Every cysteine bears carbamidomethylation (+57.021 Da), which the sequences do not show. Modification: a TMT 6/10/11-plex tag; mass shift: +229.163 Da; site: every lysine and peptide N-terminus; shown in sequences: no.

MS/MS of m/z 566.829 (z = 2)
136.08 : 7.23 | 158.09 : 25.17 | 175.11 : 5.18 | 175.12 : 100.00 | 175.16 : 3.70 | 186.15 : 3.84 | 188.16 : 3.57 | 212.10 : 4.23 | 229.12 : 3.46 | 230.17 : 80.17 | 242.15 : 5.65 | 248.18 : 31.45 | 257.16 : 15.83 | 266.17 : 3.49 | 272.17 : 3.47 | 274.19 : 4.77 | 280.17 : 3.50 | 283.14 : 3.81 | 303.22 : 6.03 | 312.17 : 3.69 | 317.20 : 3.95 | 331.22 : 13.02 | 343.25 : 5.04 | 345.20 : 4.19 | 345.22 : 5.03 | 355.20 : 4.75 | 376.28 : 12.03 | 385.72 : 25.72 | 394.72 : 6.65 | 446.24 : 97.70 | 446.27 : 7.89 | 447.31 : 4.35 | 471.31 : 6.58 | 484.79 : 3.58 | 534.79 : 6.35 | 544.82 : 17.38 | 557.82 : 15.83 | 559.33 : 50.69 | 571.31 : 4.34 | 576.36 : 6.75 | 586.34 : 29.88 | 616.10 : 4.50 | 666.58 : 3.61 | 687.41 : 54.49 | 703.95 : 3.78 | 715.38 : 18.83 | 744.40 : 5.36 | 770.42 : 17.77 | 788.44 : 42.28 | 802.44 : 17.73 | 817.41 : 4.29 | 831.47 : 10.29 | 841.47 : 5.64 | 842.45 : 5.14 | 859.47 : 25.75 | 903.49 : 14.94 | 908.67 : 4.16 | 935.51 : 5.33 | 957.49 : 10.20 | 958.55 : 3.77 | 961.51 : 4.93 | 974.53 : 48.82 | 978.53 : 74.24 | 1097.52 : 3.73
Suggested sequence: TDIQTAVR
How sure: 99%
PTMs: only the fixed ones | Chemical formula: C45[13C]4H86N13[15N]O16 | Bond coverage: 7 of 7 | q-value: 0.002 | From protein: Prosaposin (PSAP, P07602) | Protein positions: 206-213 | Taxon: Homo sapiens | Order not shown by the fragments: none
Fragment assignments:
136.08 : 7.23 [unknown] | 158.09 : 25.17 [y1-NH3] | 175.11 : 5.18 [unknown] | 175.12 : 100.00 [y1] | 175.16 : 3.70 [unknown] | 186.15 : 3.84 [unknown] | 188.16 : 3.57 [unknown] | 212.10 : 4.23 [unknown] | 229.12 : 3.46 [internal-DI] | 230.17 : 80.17 [intact tag] | 242.15 : 5.65 [internal-IQ] | 248.18 : 31.45 [unknown] | 257.16 : 15.83 [y2-NH3] | 266.17 : 3.49 [unknown] | 272.17 : 3.47 [unknown] | 274.19 : 4.77 [y2] | 280.17 : 3.50 [unknown] | 283.14 : 3.81 [unknown] | 303.22 : 6.03 [a1] | 312.17 : 3.69 [unknown] | 317.20 : 3.95 [unknown] | 331.22 : 13.02 [b1] | 343.25 : 5.04 [unknown] | 345.20 : 4.19 [unknown] | 345.22 : 5.03 [y3] | 355.20 : 4.75 [unknown] | 376.28 : 12.03 [unknown] | 385.72 : 25.72 [unknown] | 394.72 : 6.65 [unknown] | 446.24 : 97.70 [b2] | 446.27 : 7.89 [y4] | 447.31 : 4.35 [unknown] | 471.31 : 6.58 [unknown] | 484.79 : 3.58 [unknown] | 534.79 : 6.35 [unknown] | 544.82 : 17.38 [unknown] | 557.82 : 15.83 [parent-H2O^2] | 559.33 : 50.69 [b3] | 571.31 : 4.34 [unknown] | 576.36 : 6.75 [unknown] | 586.34 : 29.88 [unknown] | 616.10 : 4.50 [unknown] | 666.58 : 3.61 [unknown] | 687.41 : 54.49 [y6] | 703.95 : 3.78 [unknown] | 715.38 : 18.83 [unknown] | 744.40 : 5.36 [unknown] | 770.42 : 17.77 [b5-H2O] | 788.44 : 42.28 [b5] | 802.44 : 17.73 [y7] | 817.41 : 4.29 [unknown] | 831.47 : 10.29 [a6] | 841.47 : 5.64 [b6-H2O] | 842.45 : 5.14 [b6-NH3] | 859.47 : 25.75 [b6] | 903.49 : 14.94 [unknown] | 908.67 : 4.16 [unknown] | 935.51 : 5.33 [unknown] | 957.49 : 10.20 [unknown] | 958.55 : 3.77 [b7] | 961.51 : 4.93 [unknown] | 974.53 : 48.82 [unknown] | 978.53 : 74.24 [unknown] | 1097.52 : 3.73 [unknown]

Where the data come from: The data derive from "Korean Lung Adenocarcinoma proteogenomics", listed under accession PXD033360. The sample was taken from Homo sapiens. Conditions of this sample: material: lung tissue; clinical group: never-smoker lung adenocarcinoma without EGFR or ALK alteration; extract: tryptic peptides, high-pH reversed-phase fraction, global proteome; fraction: 6. Peptides were produced with trypsin as the protease. Spectra from Q Exactive, fragmentation method HCD.